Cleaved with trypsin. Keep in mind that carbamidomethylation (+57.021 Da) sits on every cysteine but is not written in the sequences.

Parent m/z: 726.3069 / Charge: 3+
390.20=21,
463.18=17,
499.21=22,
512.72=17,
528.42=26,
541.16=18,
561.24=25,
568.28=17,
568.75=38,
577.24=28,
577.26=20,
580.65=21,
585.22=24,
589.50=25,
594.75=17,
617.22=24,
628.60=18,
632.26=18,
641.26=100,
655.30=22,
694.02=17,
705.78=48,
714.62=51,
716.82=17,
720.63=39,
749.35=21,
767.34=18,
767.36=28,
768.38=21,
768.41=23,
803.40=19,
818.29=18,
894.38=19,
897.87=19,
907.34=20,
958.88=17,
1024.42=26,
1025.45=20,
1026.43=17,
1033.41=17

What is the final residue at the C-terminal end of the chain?
Lysine, K.

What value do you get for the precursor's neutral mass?
2175.899 Da, the result of (m/z minus 1.00728) times 3.

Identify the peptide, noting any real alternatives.
LSETHGY[+79.9663]GVQEEFTEENK (98%)

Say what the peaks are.
y3 +ENK at 390.20, y6 +FTE at 767.36, y8 +EE at 1025.45, y9²⁺ +Q at 577.26, y11²⁺ +GV at 655.30, b5 at 568.28, b8²⁺ +GY[+79.9663]G at 463.18, b9 +V at 1024.42, b9²⁺ at 512.72, b11²⁺ +QE at 641.26, b12²⁺ +E at 705.78, b15²⁺ +FTE at 894.38, b16²⁺ +E at 958.88, y6-H2O at 749.35, y9-NH3²⁺ at 568.75, b8-H2O at 907.34, b11-H2O²⁺ at 632.26, prec-NH3³⁺ at 720.63

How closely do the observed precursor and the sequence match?
m/z calculated: 726.3072. Resulting error: -0.4 ppm.

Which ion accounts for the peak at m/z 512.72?
The ion b9²⁺ gives the peak at m/z 512.72; it corresponds to the first 9 residues (LSETHGYGV), charge 2+.

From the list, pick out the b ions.
b5, b8, b9, b11, b12, b15 and b16.